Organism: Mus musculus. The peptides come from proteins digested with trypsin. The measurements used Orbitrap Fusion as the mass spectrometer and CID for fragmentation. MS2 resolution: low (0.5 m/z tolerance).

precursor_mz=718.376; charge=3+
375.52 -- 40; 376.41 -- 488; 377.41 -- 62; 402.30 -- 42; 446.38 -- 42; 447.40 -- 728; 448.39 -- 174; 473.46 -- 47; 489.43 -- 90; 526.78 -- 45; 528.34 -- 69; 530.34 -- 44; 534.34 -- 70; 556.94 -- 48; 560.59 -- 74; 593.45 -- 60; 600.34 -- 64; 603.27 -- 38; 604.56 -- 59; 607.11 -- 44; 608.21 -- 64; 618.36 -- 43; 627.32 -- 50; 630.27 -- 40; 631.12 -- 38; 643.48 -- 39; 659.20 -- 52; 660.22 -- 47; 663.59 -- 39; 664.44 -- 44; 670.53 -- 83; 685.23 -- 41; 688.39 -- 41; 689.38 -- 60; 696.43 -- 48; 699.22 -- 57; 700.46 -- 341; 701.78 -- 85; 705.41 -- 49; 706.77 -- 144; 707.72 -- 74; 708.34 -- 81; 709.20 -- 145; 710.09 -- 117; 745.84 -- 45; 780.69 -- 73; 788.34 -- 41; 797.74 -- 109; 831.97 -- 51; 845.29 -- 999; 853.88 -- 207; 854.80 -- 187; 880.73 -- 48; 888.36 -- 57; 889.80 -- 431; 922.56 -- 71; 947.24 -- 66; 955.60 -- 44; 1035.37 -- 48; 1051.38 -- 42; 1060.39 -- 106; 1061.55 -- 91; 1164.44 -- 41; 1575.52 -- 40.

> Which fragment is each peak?
376.41 y1+ | 489.43 y2+ | 560.59 y3+ | 853.88 y13++ | 447.40 b2+ | 1060.39 b8+ | 604.56 b9++ | 797.74 b12++ | 889.80 b14++ | 845.29 y13-H2O++ | 705.41 b4-NH3+ | 377.41 y1+ M+1 | 448.39 b2+ M+1

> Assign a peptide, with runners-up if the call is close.
1. (+229.16)-GC(+57.02)QFLGPAM(+15.99)QEEALK(+229.16) | confident

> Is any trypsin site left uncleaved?
None were missed.

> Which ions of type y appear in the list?
y1, y2, y3 and y13.